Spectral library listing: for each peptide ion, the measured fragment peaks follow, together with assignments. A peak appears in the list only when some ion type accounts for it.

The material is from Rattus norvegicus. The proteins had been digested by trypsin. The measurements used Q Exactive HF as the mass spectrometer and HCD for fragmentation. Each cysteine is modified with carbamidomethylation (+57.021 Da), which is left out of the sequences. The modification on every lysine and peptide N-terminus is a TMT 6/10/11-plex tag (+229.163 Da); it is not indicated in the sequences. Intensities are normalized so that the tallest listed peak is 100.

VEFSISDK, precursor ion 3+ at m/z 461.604
102.055 4 "imm E"
120.081 42 "imm F"
173.129 5 "internal SI-CO"
175.072 7 "internal SD-CO"
201.124 3 "internal SI"
203.067 7 "internal SD"
230.171 32 "cleaved tag"
301.243 5 "a1"
329.240 14 "b1"
376.276 83 "y1"
430.289 4 "a2"
458.282 40 "b2"
491.304 40 "y2"
560.321 4 "y3-H2O"
578.336 100 "y3"
605.351 37 "b3"
664.388 13 "a4"
674.373 45 "b4-H2O"
692.383 75 "b4"
777.470 4 "a5"
787.458 2 "b5-H2O"
805.469 4 "b5"
Estimated probability: 99%

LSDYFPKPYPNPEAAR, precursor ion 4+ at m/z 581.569
102.056 20 "imm E"
120.081 100 "imm F"
136.076 47 "imm Y"
175.120 16 "y1"
230.171 42 "cleaved tag"
272.148 11 "y5++"
317.194 12 "y3"
343.255 7 "b1"
446.238 6 "y4"
543.289 52 "y5"
545.314 45 "b3"
655.381 41 "b7++"
657.332 8 "y6"
708.378 54 "b4"
715.436 7 "internal PKPY"
734.910 20 "y11++"
754.385 26 "y7"
785.443 16 "b9++"
855.451 16 "b5"
890.984 7 "b11++"
1014.496 15 "y9"
Estimated probability: 99%

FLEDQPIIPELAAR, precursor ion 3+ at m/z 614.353
101.071 4 "imm Q"
102.055 7 "imm E"
120.081 100 "imm F"
175.118 5 "y1"
230.170 42 "cleaved tag"
328.692 3 "y6++"
430.282 14 "y4"
490.323 7 "b2"
559.320 3 "y5"
619.367 9 "b3"
656.374 36 "y6"
769.460 14 "y7"
862.451 24 "b5"
979.596 7 "y9"
1072.591 5 "b7"
Estimated probability: 99%